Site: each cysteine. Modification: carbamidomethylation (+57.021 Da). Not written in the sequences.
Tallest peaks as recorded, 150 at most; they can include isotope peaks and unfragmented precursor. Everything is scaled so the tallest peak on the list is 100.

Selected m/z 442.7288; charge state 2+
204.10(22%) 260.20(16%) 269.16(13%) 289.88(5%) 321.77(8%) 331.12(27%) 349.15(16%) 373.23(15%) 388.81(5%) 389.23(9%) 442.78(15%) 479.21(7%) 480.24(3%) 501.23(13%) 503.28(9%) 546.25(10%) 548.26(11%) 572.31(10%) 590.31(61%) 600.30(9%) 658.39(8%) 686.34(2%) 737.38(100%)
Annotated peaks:
- 260.20: y2
- 389.23: y3
- 503.28: y4
- 590.31: y5
- 737.38: y6
- 572.31: y5-H2O
- 331.12: internal-SNE
- 349.15: internal-FSN
ID: FFSNEIK
P(correct): 0.99
Chemical formula: C42H61N9O12; Calculated mass: 883.4440 Da; Precursor error: -1.0 ppm; Cleavages seen: 5 of 6; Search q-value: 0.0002; From protein: Phosphate acyltransferase (plsX, Q9A8I5); Order taken from the database: I6-K7

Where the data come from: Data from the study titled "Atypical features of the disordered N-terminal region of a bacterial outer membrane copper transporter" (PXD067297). The sample was sourced from Caulobacter vibrioides NA1000. The sample: strain: NA1000; medium: PYE. Cleaved with trypsin. Mass spectrometer used: timsTOF Pro.